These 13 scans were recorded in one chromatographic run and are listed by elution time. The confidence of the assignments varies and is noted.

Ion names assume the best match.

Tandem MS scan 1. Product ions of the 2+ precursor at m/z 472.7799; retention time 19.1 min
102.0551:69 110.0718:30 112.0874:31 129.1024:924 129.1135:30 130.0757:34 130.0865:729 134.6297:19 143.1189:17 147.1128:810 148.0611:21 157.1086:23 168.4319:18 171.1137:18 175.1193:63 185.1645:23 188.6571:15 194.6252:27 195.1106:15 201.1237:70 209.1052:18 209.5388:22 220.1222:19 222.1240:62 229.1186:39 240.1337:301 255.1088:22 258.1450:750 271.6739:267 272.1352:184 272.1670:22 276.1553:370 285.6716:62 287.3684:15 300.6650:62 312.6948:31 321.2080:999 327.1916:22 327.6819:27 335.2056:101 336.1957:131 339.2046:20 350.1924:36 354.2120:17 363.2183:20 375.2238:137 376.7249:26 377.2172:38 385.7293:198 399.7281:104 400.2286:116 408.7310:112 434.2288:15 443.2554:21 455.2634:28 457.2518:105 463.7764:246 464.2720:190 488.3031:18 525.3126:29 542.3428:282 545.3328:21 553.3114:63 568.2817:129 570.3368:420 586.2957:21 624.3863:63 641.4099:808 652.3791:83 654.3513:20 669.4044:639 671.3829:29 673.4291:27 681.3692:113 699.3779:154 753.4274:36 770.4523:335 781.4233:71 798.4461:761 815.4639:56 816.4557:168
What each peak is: 147.1128: y1+ | 276.1553: y2+ | 375.2238: y3+ | 488.3031: y4+ | 545.3328: y5+ | 673.4291: y6+ | 272.1352: b2+ | 400.2286: b3+ | 457.2518: b4+ | 570.3368: b5+ | 285.6716: b5++ | 669.4044: b6+ | 335.2056: b6++ | 798.4461: b7+ | 399.7281: b7++ | 129.1024: y1-H2O+ | 130.0865: y1-NH3+ | 258.1450: y2-H2O+ | 255.1088: b2-NH3+ | 220.1222: b4-H2O++ | 553.3114: b5-NH3+ | 652.3791: b6-NH3+ | 781.4233: b7-NH3+ | 129.1135: a1+ | 542.3428: a5+ | 641.4099: a6+ | 770.4523: a7+ | 463.7764: parent-H2O++ | 143.1189: int GL-CO | 171.1137: int GL | 201.1237: int VE-CO | 229.1186: int VE | 102.0551: imm. E | 112.0874: imm. R-NH3
Peptide: RDKGLVEK
How sure: near certain, 99%

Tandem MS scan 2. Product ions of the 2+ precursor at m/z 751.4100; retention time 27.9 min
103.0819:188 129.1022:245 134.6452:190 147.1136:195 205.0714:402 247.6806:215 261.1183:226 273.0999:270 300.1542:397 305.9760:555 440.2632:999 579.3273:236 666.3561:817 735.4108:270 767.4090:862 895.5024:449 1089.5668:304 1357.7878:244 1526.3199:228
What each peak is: 440.2632: y4+ | 666.3561: y6+ | 767.4090: y7+ | 895.5024: y8+ | 1089.5668: y10+ | 300.1542: b3+ | 735.4108: b7+
Peptide: AEVLGHKTPEPAPR
How sure: very likely, 90%

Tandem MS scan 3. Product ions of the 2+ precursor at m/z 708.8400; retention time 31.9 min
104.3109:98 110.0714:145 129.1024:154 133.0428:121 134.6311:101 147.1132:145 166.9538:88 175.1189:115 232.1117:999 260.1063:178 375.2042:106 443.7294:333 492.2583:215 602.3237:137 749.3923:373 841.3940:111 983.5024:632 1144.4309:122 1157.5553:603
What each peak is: 175.1189: y1+ | 602.3237: y5+ | 749.3923: y6+ | 443.7294: y7++ | 983.5024: y8+ | 492.2583: y8++ | 1157.5553: y10+ | 260.1063: b2+ | 133.0428: a1+ | 232.1117: a2+ | 375.2042: int FQV | 110.0714: imm. H
Peptide: C(+57.02)VSSPHFQVAER
How sure: near certain, 99%

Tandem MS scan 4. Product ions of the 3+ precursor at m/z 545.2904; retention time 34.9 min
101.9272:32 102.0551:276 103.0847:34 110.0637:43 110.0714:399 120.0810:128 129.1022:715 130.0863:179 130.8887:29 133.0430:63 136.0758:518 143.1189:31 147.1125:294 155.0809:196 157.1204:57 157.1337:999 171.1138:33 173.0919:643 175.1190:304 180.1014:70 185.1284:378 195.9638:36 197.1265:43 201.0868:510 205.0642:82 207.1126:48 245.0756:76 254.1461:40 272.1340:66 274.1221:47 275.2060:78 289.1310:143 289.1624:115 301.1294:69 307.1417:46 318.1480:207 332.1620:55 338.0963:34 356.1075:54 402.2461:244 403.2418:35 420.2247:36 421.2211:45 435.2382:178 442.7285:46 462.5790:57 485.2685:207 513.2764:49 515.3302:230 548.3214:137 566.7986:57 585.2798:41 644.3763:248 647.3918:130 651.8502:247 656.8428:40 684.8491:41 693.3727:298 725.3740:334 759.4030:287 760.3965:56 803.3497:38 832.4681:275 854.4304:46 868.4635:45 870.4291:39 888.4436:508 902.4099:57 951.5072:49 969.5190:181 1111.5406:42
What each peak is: 147.1125: y1+ | 275.2060: y2+ | 435.2382: y3+ | 548.3214: y4+ | 647.3918: y5+ | 832.4681: y7+ | 969.5190: y8+ | 485.2685: y8++ | 566.7986: y9++ | 651.8502: y11++ | 725.3740: y12++ | 185.1284: b2+ | 332.1620: b3+ | 129.1022: y1-H2O+ | 130.0863: y1-NH3+ | 693.3727: y12-CH4SO++ | 157.1337: a2+ | 143.1189: int GL-CO | 171.1138: int GL | 205.0642: int M(+15.99)G | 274.1221: int LC(+57.02) | 289.1310: int C(+57.02)K | 301.1294: int YH | 318.1480: int LM(+15.99)G | 110.0714: imm. H | 133.0430: imm. C(cam) | 136.0758: imm. Y
Peptide: ALM(+15.99)GLYHGQVLC(+57.02)KK
How sure: near certain, 99%

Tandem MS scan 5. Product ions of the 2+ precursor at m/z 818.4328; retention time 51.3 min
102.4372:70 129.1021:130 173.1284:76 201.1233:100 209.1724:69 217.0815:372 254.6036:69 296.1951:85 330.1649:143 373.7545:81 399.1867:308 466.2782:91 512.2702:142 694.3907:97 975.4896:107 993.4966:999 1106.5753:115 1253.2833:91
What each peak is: 466.2782: y3+ | 694.3907: y5+ | 993.4966: y8+ | 1106.5753: y9+ | 217.0815: b2+ | 330.1649: b3+ | 129.1021: y1-H2O+ | 975.4896: y8-H2O+ | 399.1867: b4-H2O+ | 512.2702: b5-H2O+ | 173.1284: int IS-CO | 201.1233: int IS
Peptide: SEISLLPSDIDRYK
How sure: very likely, 90%

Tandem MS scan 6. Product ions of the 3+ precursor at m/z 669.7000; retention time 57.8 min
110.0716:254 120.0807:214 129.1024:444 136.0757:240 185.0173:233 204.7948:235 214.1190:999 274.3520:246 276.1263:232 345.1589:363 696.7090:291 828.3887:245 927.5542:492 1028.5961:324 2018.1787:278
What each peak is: 927.5542: y8+ | 1028.5961: y9+ | 214.1190: b2+ | 345.1589: b3+ | 129.1024: y1-H2O+ | 136.0757: imm. Y
Peptide: VNMVTASYITPALKELEK
How sure: toss-up, 60%

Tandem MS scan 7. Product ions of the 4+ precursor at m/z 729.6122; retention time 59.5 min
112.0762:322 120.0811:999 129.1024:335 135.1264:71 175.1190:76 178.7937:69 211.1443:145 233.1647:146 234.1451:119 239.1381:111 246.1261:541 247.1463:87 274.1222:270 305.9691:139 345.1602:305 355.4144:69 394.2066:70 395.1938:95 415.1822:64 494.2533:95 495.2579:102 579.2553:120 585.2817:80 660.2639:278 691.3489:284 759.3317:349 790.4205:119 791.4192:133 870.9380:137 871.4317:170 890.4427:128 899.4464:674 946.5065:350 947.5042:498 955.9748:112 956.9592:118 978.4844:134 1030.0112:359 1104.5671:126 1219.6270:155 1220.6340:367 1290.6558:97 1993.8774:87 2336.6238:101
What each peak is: 234.1451: y2+ | 978.4844: y9+ | 1219.6270: y11+ | 1290.6558: y12+ | 870.9380: y16++ | 899.4464: y17++ | 955.9748: y18++ | 274.1222: b2+ | 345.1602: b3+ | 660.2639: b6+ | 759.3317: b7+ | 129.1024: y1-H2O+ | 890.4427: y8-NH3+ | 246.1261: a2+ | 415.1822: int AEDV | 120.0811: imm. F
Peptide: C(+57.02)LAAEDVVFIGPDTHAIQAMGDKIESK
How sure: very likely, 90%

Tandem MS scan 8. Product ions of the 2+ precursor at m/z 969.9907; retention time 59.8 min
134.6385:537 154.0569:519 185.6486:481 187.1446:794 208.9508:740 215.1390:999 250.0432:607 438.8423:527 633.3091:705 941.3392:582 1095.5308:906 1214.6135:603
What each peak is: 633.3091: y5+ | 1095.5308: y8+ | 215.1390: b2+ | 187.1446: a2+
Peptide: TLLDSEGKYWLGWSQR
How sure: toss-up, 60%

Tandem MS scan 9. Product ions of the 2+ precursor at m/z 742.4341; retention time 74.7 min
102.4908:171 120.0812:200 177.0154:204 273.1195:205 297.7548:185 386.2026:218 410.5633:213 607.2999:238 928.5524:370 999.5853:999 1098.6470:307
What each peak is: 928.5524: y9+ | 999.5853: y10+ | 1098.6470: y11+ | 273.1195: b3+ | 386.2026: b4+
Peptide: SANLVAATLGAILNR
How sure: very likely, 90%

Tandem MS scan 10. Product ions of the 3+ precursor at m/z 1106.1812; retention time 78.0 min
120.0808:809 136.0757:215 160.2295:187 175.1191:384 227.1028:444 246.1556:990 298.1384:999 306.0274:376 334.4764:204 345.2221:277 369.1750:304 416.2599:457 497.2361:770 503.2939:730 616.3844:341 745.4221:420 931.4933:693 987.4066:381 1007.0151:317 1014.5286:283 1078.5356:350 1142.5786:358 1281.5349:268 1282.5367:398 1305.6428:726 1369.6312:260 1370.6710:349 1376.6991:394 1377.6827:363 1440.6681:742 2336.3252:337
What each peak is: 175.1191: y1+ | 246.1556: y2+ | 345.2221: y3+ | 416.2599: y4+ | 503.2939: y5+ | 616.3844: y6+ | 745.4221: y7+ | 931.4933: y8+ | 1078.5356: y9+ | 1369.6312: y11+ | 1440.6681: y12+ | 987.4066: b11+ | 1281.5349: b13+ | 1014.5286: y9-CH4SO+ | 1376.6991: y12-CH4SO+ | 227.1028: int PE | 298.1384: int PEA | 369.1750: int PEAA | 497.2361: int PEAAQ | 120.0808: imm. F | 136.0757: imm. Y | 1282.5367: b13+ M+1
Peptide: LSGGDDDAAGQFFPEAAQVAYQM(+15.99)WELSAVAR
How sure: very likely, 90%

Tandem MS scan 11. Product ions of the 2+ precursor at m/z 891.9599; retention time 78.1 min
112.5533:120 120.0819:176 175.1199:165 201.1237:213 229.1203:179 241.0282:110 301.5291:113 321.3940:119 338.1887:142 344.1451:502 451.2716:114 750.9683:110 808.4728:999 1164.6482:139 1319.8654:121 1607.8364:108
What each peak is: 175.1199: y1+ | 338.1887: y2+ | 451.2716: y3+ | 808.4728: y6+ | 1164.6482: y9+ | 229.1203: b2+ | 344.1451: b3+ | 201.1237: a2+ | 120.0819: imm. F
Peptide: DLDFQLQDPFLLYR
How sure: near certain, 99%

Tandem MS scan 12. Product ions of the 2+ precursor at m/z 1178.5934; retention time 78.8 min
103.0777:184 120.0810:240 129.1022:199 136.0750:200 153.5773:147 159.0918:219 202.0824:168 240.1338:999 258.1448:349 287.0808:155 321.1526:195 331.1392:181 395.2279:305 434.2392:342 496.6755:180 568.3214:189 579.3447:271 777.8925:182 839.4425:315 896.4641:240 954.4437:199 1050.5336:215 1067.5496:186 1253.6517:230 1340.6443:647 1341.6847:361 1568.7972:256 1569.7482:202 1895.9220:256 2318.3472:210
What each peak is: 395.2279: y3+ | 579.3447: y5+ | 839.4425: y7+ | 954.4437: y8+ | 1067.5496: y9+ | 1253.6517: y11+ | 1568.7972: y14+ | 258.1448: b3+ | 129.1022: y1-H2O+ | 1050.5336: y9-NH3+ | 240.1338: b3-H2O+ | 120.0810: imm. F
Peptide: GSLLGC(+57.02)SIDISSVLDMEAITFK
How sure: very likely, 90%

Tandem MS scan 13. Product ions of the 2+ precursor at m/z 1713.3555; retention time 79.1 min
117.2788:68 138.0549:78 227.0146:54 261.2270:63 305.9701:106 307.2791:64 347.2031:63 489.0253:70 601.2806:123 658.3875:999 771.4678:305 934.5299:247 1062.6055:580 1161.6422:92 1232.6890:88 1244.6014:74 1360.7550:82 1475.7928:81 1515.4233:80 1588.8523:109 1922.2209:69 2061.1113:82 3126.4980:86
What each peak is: 347.2031: y3+ | 658.3875: y6+ | 771.4678: y7+ | 934.5299: y8+ | 1062.6055: y10+ | 1161.6422: y11+ | 1232.6890: y12+ | 1360.7550: y13+ | 1475.7928: y14+ | 1588.8523: y15+ | 2061.1113: y19+ | 601.2806: int PSTLSD
Peptide: MANEGFDPSTLSDPLYVLDQAVGAYLPLTTAR
How sure: very likely, 90%

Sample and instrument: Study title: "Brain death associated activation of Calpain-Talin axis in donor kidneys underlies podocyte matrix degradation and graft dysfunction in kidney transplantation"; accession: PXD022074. The analysed material came from Homo sapiens. Recorded for this sample: run type: fraction series; material: kidney cortex biopsy, pooled; fraction: gel slice 10. Proteolysis: trypsin. Which instrument? Q Exactive HF.